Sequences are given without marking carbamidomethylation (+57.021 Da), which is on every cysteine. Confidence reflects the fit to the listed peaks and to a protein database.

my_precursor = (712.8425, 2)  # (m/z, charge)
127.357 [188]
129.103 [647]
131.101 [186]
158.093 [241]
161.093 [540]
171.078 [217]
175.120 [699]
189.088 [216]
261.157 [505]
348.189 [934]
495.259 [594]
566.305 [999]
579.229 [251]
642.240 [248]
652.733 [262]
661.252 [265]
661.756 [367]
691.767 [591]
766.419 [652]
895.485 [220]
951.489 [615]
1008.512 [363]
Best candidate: TSGGNGGQSIAFSNK 99%
Monoisotopic mass: 1423.6692 Da
Matched intensity: 54%
Backbone bonds with an ion: 7 of 14
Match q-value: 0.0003
Observed mass: 1423.670 Da
Residues whose order the peaks leave open: T1-S2, G3-N5, G7-Q8, S9-A11, N14-K15
Peak annotations: 129.103 -> y1-H2O, 161.093 -> a2, 171.078 -> b2-H2O, 189.088 -> b2, 261.157 -> y2, 348.189 -> y3, 495.259 -> y4, 766.419 -> y7, 951.489 -> y9, 1008.512 -> y10

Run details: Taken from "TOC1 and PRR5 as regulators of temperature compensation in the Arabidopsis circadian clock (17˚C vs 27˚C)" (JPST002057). Taxonomy: Arabidopsis thaliana. The study asks how the Arabidopsis circadian clock keeps a near-24 h period across ambient temperatures, focusing on the clock repressors TOC1 and PRR5 and their temperature-dependent ubiquitination and degradation by the E3 ligase LKP2. Cleavage enzyme: trypsin. Instrument and fragmentation method: Orbitrap Exploris 480, HCD.